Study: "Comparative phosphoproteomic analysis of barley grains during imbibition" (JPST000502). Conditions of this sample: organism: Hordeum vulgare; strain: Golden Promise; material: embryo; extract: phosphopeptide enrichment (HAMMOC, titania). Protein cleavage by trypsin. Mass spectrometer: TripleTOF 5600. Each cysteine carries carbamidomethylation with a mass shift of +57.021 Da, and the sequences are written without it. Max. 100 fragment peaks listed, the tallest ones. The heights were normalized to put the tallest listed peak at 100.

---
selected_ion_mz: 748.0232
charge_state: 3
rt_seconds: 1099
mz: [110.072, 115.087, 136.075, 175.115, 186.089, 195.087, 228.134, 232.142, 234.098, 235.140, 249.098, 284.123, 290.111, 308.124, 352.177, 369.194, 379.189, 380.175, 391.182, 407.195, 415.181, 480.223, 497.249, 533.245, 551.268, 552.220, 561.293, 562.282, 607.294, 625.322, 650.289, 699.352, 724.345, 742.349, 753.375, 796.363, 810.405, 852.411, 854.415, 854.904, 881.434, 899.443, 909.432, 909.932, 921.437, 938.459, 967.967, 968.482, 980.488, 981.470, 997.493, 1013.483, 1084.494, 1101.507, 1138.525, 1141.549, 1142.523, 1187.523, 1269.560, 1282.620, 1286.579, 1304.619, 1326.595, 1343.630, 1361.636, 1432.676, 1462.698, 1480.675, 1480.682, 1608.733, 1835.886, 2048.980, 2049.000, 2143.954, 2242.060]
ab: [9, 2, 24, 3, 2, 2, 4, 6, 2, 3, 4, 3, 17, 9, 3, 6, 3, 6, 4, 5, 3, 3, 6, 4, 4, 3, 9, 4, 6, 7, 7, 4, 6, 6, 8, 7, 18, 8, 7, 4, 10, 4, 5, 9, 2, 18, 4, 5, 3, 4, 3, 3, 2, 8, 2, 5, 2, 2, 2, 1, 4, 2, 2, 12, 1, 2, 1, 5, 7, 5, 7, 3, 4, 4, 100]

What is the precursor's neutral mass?
The calculation (m/z − 1.00728) × 3 returns 2241.048 Da.

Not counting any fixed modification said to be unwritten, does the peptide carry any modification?
Negative.

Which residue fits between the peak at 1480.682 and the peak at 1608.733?
Gap 128.051: glutamine (Q), residue mass 128.059.

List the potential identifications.
GSYVQVQHGGQYGAGQQQHGR (near certain)

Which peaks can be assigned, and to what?
110.072: immonium H; 136.075: immonium Y; 186.089: internal GQ; 195.087: internal HG; 228.134: internal VQ; 232.142: y2+; 290.111: b3-H2O+; 308.124: b3+; 352.177: y3-NH3+; 369.194: y3+; 407.195: b4+; 480.223: y4-NH3+; 497.249: y4+; 551.268: y10++; 562.282: b11-H2O++; 625.322: y5+; 742.349: parent-NH3+++; 753.375: y6+; 796.363: y15-NH3++; 810.405: y7+; 854.415: y16++; 881.434: y8+; 899.443: b8+; 909.932: y17-NH3++; 921.437: y9-NH3+; 938.459: y9+; 967.967: y18++; 1013.483: b10+; 1084.494: y10-NH3+; 1101.507: y10+; 1141.549: b11+; 1269.560: y12-NH3+; 1286.579: y12+; 1304.619: b12+; 1326.595: y13-NH3+; 1343.630: y13+; 1361.636: b13+; 1432.676: b14+; 1480.682: y14+; 1608.733: y15+; 1835.886: y17+; 2242.060: parent+

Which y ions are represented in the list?
y2, y3, y4, y5, y6, y7, y8, y9, y10, y12, y13, y14, y15, y16, y17 and y18.

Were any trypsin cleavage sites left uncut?
The peptide contains none.